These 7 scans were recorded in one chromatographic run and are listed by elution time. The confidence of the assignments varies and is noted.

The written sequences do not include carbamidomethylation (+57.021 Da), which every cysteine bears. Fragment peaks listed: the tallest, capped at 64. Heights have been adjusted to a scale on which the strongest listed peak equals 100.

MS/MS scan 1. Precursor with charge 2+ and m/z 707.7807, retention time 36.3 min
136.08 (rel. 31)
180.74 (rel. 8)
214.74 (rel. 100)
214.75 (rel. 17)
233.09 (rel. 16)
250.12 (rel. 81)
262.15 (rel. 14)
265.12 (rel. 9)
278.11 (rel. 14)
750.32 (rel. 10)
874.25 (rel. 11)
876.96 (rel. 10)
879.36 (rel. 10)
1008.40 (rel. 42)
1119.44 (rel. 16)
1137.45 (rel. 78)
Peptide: EFEEENNMESR at M+1 [highly likely, 90%]
Fragment assignments: y2+ at 262.15, y6+ at 750.32, y7+ at 879.36, y8+ at 1008.40, y9-H2O+ at 1119.44, y9+ at 1137.45

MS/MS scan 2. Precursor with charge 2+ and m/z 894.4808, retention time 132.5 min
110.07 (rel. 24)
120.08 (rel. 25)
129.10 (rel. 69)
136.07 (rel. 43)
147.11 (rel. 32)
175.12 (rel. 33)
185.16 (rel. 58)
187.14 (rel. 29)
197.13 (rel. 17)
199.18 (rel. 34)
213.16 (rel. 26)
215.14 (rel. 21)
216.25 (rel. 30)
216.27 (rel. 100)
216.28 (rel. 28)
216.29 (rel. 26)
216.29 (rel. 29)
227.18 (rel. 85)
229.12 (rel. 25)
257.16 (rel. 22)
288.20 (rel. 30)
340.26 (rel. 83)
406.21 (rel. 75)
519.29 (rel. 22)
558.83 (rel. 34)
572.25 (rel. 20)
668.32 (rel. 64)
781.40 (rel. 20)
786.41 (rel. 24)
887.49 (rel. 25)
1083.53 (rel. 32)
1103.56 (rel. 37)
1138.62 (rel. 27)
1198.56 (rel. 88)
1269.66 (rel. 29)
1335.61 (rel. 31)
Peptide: IILIHN[Deamidated]GYVNMIMQK [highly likely, 95%]
Error: -0.2 ppm
Fragment assignments: immonium H at 110.07, y1-H2O+ at 129.10, immonium Y at 136.07, y1+ at 147.11, a2+ at 199.18, b2+ at 227.18, y2-H2O+ at 257.16, b3+ at 340.26, y3+ at 406.21, y4+ at 519.29, y11++ at 668.32, y13++ at 781.40, y9+ at 1083.53, b10+ at 1138.62, y10+ at 1198.56, b11+ at 1269.66, y11+ at 1335.61

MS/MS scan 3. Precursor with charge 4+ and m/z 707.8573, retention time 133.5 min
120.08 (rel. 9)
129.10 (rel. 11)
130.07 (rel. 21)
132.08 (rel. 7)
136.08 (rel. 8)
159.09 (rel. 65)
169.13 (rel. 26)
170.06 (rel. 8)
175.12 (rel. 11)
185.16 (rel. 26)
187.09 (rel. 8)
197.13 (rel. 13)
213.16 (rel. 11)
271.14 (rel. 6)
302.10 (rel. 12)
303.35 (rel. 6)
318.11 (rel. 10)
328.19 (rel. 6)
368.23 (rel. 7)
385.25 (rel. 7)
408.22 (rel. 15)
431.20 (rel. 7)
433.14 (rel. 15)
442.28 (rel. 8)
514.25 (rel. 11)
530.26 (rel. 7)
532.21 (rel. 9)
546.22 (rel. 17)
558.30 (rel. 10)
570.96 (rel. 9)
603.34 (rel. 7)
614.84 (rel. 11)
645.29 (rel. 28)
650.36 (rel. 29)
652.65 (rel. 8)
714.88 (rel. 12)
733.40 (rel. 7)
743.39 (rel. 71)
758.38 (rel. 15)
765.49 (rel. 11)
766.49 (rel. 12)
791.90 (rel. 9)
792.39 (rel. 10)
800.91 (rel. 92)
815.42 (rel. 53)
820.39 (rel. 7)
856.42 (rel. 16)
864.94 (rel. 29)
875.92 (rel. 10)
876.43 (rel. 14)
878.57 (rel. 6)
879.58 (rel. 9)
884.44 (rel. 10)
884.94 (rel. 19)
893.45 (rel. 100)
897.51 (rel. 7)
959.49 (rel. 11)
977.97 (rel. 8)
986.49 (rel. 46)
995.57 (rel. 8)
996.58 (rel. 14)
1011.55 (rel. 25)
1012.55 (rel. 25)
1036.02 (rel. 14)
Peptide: VLDDAMIVWGQN[Deamidated]GEALRPEQGYPIR [almost certain, 99%]
Error: +1.3 ppm
Fragment assignments: immonium Y at 136.08, immonium W at 159.09, y1+ at 175.12, a2+ at 185.16, b2+ at 213.16, int. DDA at 302.10, int. DAM at 318.11, b3+ at 328.19, y3-NH3+ at 368.23, y3+ at 385.25, int. DAMI at 431.20, int. DDAM at 433.14, b5+ at 514.25, y9++ at 558.30, y10++ at 614.84, b6+ at 645.29, y11++ at 650.36, y12++ at 714.88, y6+ at 733.40, y13++ at 743.39, b7+ at 758.38, y14-H2O++ at 791.90, y14-NH3++ at 792.39, y14++ at 800.91, y15-NH3++ at 856.42, y15++ at 864.94, y16-H2O++ at 884.44, y16-NH3++ at 884.94, y16++ at 893.45, y8+ at 959.49, y17-NH3++ at 977.97, y17++ at 986.49, y18++ at 1036.02

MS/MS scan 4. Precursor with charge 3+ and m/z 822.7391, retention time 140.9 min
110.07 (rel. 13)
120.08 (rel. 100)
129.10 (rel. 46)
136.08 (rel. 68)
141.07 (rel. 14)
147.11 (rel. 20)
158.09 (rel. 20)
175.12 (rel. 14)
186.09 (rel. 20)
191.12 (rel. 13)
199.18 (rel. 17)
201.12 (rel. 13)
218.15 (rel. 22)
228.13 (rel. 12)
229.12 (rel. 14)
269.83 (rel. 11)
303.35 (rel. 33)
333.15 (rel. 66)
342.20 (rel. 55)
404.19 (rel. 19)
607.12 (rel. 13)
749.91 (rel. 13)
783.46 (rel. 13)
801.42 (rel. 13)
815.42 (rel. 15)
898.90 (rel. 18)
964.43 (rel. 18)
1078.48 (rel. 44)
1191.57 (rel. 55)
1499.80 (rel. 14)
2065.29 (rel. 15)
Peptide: NAFAVDM[Oxidation]AMGGSSNTVLHMLAIAK at M+1 [more likely than not, 80%]; or NAFAVDMAM[Oxidation]GGSSNTVLHMLAIAK at M+1 [less likely, 10%]
The fragments leave the site open.
Fragment assignments (top candidate): immonium H at 110.07, immonium F at 120.08, y1-H2O+ at 129.10, y1+ at 147.11, a2+ at 158.09, b2+ at 186.09, y2-NH3+ at 201.12, y2+ at 218.15, b3+ at 333.15, b4+ at 404.19, y15++ at 749.91, y7+ at 783.46, y16++ at 815.42

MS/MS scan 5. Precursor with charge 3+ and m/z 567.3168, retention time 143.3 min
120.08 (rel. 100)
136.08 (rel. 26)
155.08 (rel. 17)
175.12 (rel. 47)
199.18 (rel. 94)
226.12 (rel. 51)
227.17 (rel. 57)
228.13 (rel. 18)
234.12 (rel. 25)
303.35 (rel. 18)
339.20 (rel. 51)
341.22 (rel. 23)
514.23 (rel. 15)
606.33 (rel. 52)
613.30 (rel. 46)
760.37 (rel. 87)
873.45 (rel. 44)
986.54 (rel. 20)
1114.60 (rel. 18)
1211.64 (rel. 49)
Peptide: LLNFPGALIFVSHDR at M+1 [almost certain, 99%]
Fragment assignments: immonium F at 120.08, int. PG at 155.08, y1+ at 175.12, a2+ at 199.18, int. PGA at 226.12, b2+ at 227.17, int. LN at 228.13, int. PGAL at 339.20, b3+ at 341.22, y4+ at 514.23, y11++ at 606.33, y5+ at 613.30, y6+ at 760.37, y7+ at 873.45, y8+ at 986.54, y10+ at 1114.60, y11+ at 1211.64

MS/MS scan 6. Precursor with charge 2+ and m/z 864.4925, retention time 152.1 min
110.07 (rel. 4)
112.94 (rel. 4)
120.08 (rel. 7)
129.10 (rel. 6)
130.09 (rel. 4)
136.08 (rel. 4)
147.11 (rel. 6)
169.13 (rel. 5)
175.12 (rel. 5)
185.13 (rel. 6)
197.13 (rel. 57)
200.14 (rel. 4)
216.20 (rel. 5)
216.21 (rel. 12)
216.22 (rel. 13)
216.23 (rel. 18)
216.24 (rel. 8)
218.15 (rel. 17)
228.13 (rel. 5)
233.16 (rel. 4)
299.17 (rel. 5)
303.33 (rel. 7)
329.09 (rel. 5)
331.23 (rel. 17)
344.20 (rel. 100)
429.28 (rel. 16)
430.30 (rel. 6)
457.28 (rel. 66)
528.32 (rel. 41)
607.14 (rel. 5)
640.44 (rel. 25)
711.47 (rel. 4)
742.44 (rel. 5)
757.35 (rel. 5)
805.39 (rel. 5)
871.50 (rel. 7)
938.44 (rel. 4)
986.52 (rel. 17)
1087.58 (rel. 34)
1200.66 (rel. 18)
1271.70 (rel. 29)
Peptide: [Delta:H(2)C(2)]-IGFIALTDCAPLVIAK [highly likely, 90%]
Error: +0.7 ppm
Fragment assignments: immonium F at 120.08, y1-H2O+ at 129.10, y1-NH3+ at 130.09, y1+ at 147.11, a2+ at 169.13, int. IA at 185.13, b2+ at 197.13, y2-H2O+ at 200.14, y2+ at 218.15, y3+ at 331.23, b3+ at 344.20, a4+ at 429.28, y4+ at 430.30, b4+ at 457.28, b5+ at 528.32, y6+ at 640.44, y7+ at 711.47, b7+ at 742.44, y8+ at 871.50, y9+ at 986.52, y10+ at 1087.58, y11+ at 1200.66, y12+ at 1271.70

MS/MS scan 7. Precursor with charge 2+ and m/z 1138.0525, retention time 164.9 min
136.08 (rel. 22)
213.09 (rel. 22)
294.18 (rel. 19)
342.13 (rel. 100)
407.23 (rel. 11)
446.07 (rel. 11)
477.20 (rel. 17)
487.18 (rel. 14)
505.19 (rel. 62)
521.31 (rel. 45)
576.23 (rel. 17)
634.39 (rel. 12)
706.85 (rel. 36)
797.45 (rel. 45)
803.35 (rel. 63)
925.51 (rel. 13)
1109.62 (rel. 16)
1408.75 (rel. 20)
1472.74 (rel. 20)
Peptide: [Delta:H(2)C(2)]-EGEYANLSEM[Oxidation]ALQYLGGIFK [highly likely, 90%]
Error: +1.1 ppm
Fragment assignments: immonium Y at 136.08, b2+ at 213.09, y2+ at 294.18, b3+ at 342.13, a4+ at 477.20, b4-H2O+ at 487.18, b4+ at 505.19, y5+ at 521.31, b5+ at 576.23, y6+ at 634.39, y7+ at 797.45, b7+ at 803.35, y8+ at 925.51, y10+ at 1109.62, y13-CH4SO+ at 1408.75, y13+ at 1472.74

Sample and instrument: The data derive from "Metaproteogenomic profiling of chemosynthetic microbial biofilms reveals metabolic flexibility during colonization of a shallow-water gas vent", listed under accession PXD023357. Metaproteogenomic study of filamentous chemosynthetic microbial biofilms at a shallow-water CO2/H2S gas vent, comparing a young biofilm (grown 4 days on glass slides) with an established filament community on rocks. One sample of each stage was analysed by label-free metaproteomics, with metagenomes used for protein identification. The digesting enzyme was trypsin.